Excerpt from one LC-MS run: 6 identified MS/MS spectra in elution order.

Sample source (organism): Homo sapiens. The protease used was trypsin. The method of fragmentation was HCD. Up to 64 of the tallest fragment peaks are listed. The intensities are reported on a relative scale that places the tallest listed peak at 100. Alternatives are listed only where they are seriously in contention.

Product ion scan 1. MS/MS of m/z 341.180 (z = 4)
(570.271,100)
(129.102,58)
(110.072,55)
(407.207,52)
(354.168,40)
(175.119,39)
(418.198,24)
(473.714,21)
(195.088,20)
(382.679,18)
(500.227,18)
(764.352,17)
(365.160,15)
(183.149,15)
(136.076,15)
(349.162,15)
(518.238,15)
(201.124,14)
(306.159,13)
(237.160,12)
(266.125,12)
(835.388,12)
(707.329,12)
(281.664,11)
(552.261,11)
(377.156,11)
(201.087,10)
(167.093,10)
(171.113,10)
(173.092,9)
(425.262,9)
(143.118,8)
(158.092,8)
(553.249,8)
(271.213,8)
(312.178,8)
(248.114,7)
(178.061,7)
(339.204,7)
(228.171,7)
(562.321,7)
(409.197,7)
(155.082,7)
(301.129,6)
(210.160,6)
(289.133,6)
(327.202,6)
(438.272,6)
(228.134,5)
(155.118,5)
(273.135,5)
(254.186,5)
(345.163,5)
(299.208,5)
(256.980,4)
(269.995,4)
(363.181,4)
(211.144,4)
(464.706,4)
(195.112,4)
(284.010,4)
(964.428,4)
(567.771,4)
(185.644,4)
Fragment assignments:
570.271: y4
110.072: H immonium
407.207: y3
354.168: y5^2
175.119: y1
418.198: y7^2
473.714: y8-18^2
195.088: int GH
382.679: y6^2
764.352: y6
136.076: Y immonium
518.238: y9^2
306.159: y2
266.125: int AGH
835.388: y7
707.329: y5
552.261: y4-18
201.087: int AE
167.093: int GH-28
171.113: int VA
173.092: int AE-28
143.118: int VA-28
158.092: y1-17
553.249: y4-17
228.171: b2
409.197: y7-18^2
301.129: int HY
210.160: b2-18
289.133: y2-17
155.118: b3-18^2
273.135: int HY-28
345.163: y5-18^2
299.208: int KVA
211.144: b2-17
964.428: y8
567.771: y10^2
Potential peptides:
1. VKVAEAGHYTMR (confident)
Formula: C59H96N18O17S; Calculated monoisotopic mass: 1360.6922 Da; Neutral mass: 1360.691 Da

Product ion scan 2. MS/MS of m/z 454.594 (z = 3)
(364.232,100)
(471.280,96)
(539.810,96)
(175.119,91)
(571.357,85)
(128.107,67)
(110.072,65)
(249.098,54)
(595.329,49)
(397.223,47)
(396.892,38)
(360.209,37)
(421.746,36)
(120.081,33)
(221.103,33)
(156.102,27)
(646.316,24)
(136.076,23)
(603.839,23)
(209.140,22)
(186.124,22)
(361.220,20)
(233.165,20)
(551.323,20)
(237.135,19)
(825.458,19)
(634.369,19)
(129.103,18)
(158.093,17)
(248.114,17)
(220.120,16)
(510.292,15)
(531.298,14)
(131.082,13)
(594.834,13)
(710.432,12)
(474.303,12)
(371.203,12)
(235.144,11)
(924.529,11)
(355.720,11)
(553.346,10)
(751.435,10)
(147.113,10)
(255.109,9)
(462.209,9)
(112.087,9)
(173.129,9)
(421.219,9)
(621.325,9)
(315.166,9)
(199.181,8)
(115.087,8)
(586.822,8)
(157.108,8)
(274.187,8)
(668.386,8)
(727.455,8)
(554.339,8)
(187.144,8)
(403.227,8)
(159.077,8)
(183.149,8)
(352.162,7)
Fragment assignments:
364.232: y6^2
471.280: y8^2
539.810: y9^2
175.119: y1
571.357: y5
128.107: a1
110.072: H immonium
595.329: y10-17^2
360.209: y9^3
421.746: y7^2
156.102: b1
603.839: y10^2
209.140: int HV-28
361.220: y3
237.135: int HV
825.458: y7-17
158.093: y1-17
531.298: y9-17^2
594.834: y10-18^2
710.432: y6-17
474.303: y4
371.203: int VDR
924.529: y8-17
355.720: y6-17^2
553.346: y5-18
112.087: R-17 immonium
421.219: b3
157.108: y1-18
274.187: y2
727.455: y6
352.162: int HVD
Potential peptides:
1. [+42.0106]-LQHVDRPLSVR (confident)
Formula: C59H100N20O17; Calculated monoisotopic mass: 1360.7575 Da; Neutral mass: 1360.760 Da

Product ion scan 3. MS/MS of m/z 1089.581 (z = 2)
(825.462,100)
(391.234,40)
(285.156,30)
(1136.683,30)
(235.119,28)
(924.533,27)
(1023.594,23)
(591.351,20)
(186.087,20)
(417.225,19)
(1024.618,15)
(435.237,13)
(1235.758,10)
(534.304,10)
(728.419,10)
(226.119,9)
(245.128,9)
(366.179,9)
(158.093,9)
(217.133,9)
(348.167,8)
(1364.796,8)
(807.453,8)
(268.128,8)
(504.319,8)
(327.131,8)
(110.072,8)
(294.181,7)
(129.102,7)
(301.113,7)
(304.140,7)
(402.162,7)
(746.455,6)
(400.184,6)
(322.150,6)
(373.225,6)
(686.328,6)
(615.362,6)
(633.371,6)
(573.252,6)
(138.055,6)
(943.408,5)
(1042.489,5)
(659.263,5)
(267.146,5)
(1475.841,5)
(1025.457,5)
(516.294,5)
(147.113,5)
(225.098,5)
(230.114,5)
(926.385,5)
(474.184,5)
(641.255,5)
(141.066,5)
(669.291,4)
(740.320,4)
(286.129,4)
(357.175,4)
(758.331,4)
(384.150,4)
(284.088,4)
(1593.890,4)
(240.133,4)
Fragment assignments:
825.462: y7
391.234: y3
285.156: b3
1136.683: y10
235.119: int PH
924.533: y8
1023.594: y9
591.351: y5
186.087: b2
435.237: int PHSL
1235.758: y11
245.128: int PF
158.093: a2
217.133: int PF-28
1364.796: y12
807.453: y7-18
268.128: b3-17
504.319: y4
110.072: H immonium
294.181: y2
129.102: y1-18
301.113: int GQD
304.140: int PHS-18
402.162: int GQDT
400.184: int VGQD
322.150: int PHS
373.225: y3-18
943.408: b9
1042.489: b10
267.146: b3-18
1025.457: b10-17
147.113: y1
225.098: int HS
230.114: int TQ
926.385: b9-17
474.184: int DTQE
669.291: b7-17
357.175: int QEV
1593.890: y14
Potential peptides:
1. NAVGQDTQEVIVVPHSLPFK (confident)
Formula: C98H156N26O30; Calculated monoisotopic mass: 2177.1481 Da; Neutral mass: 2177.147 Da

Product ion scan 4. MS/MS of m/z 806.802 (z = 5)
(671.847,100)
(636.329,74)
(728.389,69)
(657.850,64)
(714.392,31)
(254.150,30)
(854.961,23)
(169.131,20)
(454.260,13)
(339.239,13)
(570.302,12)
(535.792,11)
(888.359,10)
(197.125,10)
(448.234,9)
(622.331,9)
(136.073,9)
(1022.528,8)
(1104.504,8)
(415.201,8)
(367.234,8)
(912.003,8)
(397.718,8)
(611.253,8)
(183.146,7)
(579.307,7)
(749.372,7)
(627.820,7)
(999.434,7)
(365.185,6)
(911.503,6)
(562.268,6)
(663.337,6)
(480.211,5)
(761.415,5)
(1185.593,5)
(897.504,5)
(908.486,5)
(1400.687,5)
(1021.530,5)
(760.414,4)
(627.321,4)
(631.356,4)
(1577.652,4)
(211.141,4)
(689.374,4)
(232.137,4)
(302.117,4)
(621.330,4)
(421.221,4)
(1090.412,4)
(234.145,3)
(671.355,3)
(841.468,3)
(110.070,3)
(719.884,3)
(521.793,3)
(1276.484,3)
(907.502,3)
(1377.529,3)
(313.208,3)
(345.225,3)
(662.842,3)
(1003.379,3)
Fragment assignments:
671.847: b12^2
636.329: b11^2
728.389: b13^2
254.150: int PVG
854.961: b16^2
454.260: b8^2
535.792: b9^2
888.359: y8
448.234: b12^3
136.073: Y immonium
1104.504: y21^2
367.234: int LPVG
912.003: b17^2+i
397.718: b7^2
611.253: y5
579.307: b10^2
627.820: b11-17^2
999.434: y19^2
365.185: y3
911.503: b17^2
663.337: b12-17^2
480.211: y4
627.321: b11-18^2
631.356: int PLPSHV
1577.652: y15
421.221: int PSHV
1090.412: y10
234.145: y2
110.070: H immonium
1276.484: y12
1377.529: y13
313.208: b2
662.842: b12-18^2
1003.379: y9
Potential peptides:
1. RRPPSAELYSNALPVGLPLPSHVSLTGESDGGYMDMSK selected as M+1 (probable)
Formula: C175H278N48O57S2; Calculated monoisotopic mass: 4027.9772 Da; Neutral mass: 4028.974 Da (M+1 peak)

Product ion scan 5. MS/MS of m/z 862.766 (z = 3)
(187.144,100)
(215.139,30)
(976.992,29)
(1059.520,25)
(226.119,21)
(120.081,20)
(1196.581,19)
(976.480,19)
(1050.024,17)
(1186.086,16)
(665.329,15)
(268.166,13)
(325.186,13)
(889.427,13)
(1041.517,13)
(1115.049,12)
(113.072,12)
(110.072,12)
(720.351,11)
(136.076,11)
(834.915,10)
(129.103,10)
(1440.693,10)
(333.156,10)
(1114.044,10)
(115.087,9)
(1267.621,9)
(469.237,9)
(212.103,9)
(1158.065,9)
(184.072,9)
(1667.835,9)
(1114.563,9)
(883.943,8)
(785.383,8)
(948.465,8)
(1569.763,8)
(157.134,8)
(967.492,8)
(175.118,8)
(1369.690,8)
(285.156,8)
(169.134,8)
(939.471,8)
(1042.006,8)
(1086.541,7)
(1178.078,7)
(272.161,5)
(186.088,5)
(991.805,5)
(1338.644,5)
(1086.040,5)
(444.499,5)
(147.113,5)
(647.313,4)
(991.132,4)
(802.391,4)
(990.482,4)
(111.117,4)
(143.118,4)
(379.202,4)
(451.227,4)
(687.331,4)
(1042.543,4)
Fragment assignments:
187.144: a2
215.139: b2
1059.520: y10
120.081: F immonium
1196.581: y11
976.480: y19^2
1050.024: y20^2
1186.086: y24^2
665.329: y6
889.427: y8
1041.517: y10-18
110.072: H immonium
720.351: y14^2
129.103: y1-18
333.156: int FGQ
1114.044: y22^2
1267.621: y12
469.237: b6-18
1667.835: y16
883.943: y17^2
967.492: y19-18^2
285.156: int GQV
939.471: y18-17^2
272.161: b3
186.088: int GQ
147.113: y1
647.313: y6-18
802.391: y7
379.202: y3
Potential peptides:
1. TLGSGAFGQVVEATAHGLSHSQATMK selected as M+1 (probable)
Formula: C110H177N33O37S; Calculated monoisotopic mass: 2584.2704 Da; Neutral mass: 2585.276 Da (M+1 peak)

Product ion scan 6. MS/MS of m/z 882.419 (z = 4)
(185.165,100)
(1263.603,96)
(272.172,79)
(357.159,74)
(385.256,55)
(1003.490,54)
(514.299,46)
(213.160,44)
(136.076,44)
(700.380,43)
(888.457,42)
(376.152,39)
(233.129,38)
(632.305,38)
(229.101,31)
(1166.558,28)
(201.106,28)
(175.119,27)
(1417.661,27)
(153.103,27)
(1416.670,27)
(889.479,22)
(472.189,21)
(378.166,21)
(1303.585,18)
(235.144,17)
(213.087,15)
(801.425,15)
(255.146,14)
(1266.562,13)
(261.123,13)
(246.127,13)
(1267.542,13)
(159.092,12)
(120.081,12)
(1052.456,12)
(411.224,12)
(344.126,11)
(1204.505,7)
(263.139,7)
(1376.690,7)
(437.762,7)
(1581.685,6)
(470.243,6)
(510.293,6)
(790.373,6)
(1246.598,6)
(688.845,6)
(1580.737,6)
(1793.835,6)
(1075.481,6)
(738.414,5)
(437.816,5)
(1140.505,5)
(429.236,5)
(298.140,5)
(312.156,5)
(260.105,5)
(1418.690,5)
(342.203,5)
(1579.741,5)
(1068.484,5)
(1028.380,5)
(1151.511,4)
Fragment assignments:
185.165: a2
1263.603: y10
272.172: y2
357.159: int PMQ
385.256: y3
1003.490: y8
514.299: y4
213.160: b2
136.076: Y immonium
700.380: y5
888.457: y7
376.152: int PYD
233.129: int PY-28
632.305: y10^2
229.101: int PM
1166.558: y9
201.106: int PM-28
175.119: y1
1416.670: b13
472.189: int DPMQ
378.166: int YVD
1303.585: b12
235.144: int YV-28
213.087: int DP
801.425: y6
255.146: y2-17
261.123: int PY
159.092: W immonium
411.224: b4-18
344.126: int DPM
263.139: int YV
1376.690: y11
470.243: int PMQL
510.293: b5-18
790.373: b14^2
688.845: y11^2
1580.737: b14+i
1793.835: b16
1075.481: b19^2
1140.505: b11
429.236: b4
312.156: int VDP
260.105: int MQ
342.203: b3
1579.741: b14
Potential peptides:
1. VIESVSSDGHEYIYVDPMQLPYDSTWELPR selected as M+1 (probable)
Formula: C159H233N37O52S; Calculated monoisotopic mass: 3524.6446 Da; Neutral mass: 3525.647 Da (M+1 peak)